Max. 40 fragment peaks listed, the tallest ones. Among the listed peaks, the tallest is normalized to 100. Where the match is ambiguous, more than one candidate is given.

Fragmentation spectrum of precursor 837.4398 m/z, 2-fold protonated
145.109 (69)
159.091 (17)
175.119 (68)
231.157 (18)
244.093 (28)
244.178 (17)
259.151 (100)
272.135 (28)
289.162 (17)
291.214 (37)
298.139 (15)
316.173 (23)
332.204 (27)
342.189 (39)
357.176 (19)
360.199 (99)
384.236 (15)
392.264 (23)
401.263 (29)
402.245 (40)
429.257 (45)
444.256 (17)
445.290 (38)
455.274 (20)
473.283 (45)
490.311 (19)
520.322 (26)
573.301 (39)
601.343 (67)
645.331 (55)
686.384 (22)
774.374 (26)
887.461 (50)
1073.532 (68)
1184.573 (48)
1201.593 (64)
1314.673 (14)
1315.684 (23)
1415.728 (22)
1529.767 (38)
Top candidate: [iTRAQ4plex]-NTIQWLENELNR
Confidence: secure
Modified residues: an iTRAQ 4-plex tag on the N-terminus
Chemical formula: C70[13C]3H116N21[15N]O23
Calculated mass: 1672.8655 Da
Precursor error: -0.3 ppm
Explained intensity: 76%
Source protein: Kinesin-1 heavy chain (Kif5b, Q61768)
Position in protein: 356-367
Species: Mus musculus
Order not shown by the fragments: N8-E9
Assignments:
mz,ion
145.109,whole tag
159.091,Imm-W
175.119,y1
231.157,a1
244.093,int(EN)
259.151,b1
272.135,y2-NH3
289.162,y2
332.204,a2
342.189,b2-H2O
357.176,int(LEN)
360.199,b2
384.236,y3-H2O
402.245,y3
445.290,a3
455.274,b3-H2O
473.283,b3
601.343,b4
645.331,y5
774.374,y6
887.461,y7
1073.532,y8
1184.573,y9-NH3
1201.593,y9
1314.673,y10
1315.684,y10 M+1
1415.728,y11

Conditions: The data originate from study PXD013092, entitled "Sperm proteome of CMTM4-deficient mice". The biological source of the sample is Mus musculus. Proteolysis was carried out with trypsin. For these measurements the instrument was Q Exactive.